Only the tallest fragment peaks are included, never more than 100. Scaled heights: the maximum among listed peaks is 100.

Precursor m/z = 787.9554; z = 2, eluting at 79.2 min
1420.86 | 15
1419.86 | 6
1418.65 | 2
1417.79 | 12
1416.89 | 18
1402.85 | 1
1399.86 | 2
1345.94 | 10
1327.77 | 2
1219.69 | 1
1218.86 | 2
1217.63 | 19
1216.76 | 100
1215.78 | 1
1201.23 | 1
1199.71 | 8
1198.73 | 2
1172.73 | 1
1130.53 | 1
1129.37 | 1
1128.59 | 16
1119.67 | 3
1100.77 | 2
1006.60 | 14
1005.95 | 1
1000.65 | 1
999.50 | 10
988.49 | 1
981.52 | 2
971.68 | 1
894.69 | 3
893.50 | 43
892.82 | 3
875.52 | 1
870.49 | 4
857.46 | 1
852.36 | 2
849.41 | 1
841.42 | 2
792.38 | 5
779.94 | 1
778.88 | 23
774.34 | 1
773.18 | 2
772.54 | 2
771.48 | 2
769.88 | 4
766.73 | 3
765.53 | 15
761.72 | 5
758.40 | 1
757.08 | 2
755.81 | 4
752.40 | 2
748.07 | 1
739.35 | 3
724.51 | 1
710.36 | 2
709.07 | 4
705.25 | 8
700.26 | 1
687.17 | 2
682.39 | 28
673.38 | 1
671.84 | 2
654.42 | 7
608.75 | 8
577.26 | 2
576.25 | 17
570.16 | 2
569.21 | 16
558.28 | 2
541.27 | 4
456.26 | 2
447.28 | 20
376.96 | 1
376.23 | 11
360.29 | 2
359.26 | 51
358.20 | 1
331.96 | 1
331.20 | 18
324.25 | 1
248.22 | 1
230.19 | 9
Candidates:
- [+229.1629]-EPLITSEEAK[+229.1629], near certain, 99%
Formula: C64[13C]8H121N13[15N]2O23
Monoisotopic mass: 1573.8969 Da
Precursor error: -0.4 ppm
Protein: Magnesium transporter NIPA3 (PAPYR_7321, A0ABQ8UHR7)
Neutral mass: 1573.896 Da
Stretches of unproven order: none
Explained peaks: a(1) at 331.20; b(1) at 359.26; b(1) iso1 at 360.29; y(1) at 376.23; y(2) at 447.28; b(2) at 456.26; a(3) at 541.27; y(3)-18 at 558.28; b(3) at 569.21; b(3) iso1 at 570.16; y(3) at 576.25; y(3) iso1 at 577.26; y(9)^2+ at 608.75; a(4) at 654.42; b(4) at 682.39; y(4) at 705.25; b(5)-18 at 765.53; precursor-18^2+ at 778.88; y(5) at 792.38; b(6)-18 at 852.36; b(6) at 870.49; y(6) at 893.50; y(6) iso1 at 894.69; b(7) at 999.50; b(7) iso1 at 1000.65; y(7) at 1006.60; y(8) at 1119.67; b(8) at 1128.59; y(9)-18 at 1198.73; y(9) at 1216.76; y(9) iso1 at 1217.63

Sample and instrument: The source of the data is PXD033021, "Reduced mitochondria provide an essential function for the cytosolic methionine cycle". The biological source of the sample is Paratrimastix pyriformis. Sample conditions: material: cells; tmt channels: differential centrifugation subcellular fractions (LOPIT). Cleavage enzyme: trypsin. Instrument used: Orbitrap Fusion. Fragmentation used: CID. Expect fragment mass errors of up to 0.5 m/z.